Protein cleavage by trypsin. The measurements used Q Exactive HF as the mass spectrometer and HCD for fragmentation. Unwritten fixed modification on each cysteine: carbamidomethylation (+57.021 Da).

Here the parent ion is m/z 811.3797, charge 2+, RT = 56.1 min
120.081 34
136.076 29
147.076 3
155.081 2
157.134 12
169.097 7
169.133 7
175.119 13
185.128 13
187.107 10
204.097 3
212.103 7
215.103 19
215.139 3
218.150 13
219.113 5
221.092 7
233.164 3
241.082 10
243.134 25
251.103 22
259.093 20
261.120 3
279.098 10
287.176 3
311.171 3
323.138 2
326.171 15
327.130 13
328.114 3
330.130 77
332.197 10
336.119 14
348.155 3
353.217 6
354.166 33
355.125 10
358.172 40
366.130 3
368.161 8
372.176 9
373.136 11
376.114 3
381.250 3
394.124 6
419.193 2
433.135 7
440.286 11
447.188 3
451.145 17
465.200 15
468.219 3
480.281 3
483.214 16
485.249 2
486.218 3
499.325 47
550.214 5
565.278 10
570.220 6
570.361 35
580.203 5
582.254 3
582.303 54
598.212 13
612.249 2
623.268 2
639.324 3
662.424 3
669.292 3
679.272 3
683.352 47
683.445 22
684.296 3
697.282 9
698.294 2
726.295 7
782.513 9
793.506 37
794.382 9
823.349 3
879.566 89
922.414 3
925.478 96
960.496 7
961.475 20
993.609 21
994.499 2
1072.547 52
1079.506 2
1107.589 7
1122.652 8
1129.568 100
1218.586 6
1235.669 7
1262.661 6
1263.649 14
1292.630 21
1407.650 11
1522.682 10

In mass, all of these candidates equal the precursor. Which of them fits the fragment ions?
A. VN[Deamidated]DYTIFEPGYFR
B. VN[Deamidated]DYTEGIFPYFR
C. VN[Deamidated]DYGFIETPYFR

C. Matched b and y ions: 10 for A, 10 for B and 14 for C.

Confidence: 99%
Fragment ions: 120.081 is imm. F, 136.076 is imm. Y, 175.119 is y1, 187.107 is a2, 215.103 is b2, 215.139 is IE-CO internal, 221.092 is YG internal, 243.134 is IE internal, 251.103 is DY-CO internal, 279.098 is DY internal, 330.130 is b3, 336.119 is DYG internal, 368.161 is YGF internal, 394.124 is N[Deamidated]DY internal, 451.145 is N[Deamidated]DYG internal, 468.219 is y3-NH3, 485.249 is y3, 550.214 is b5, 582.303 is y4, 669.292 is a6, 679.272 is b6-H2O, 683.352 is y5, 697.282 is b6, 794.382 is y6-H2O, 925.478 is y7, 1072.547 is y8, 1129.568 is y9, 1292.630 is y10, 1407.650 is y11, 1522.682 is y12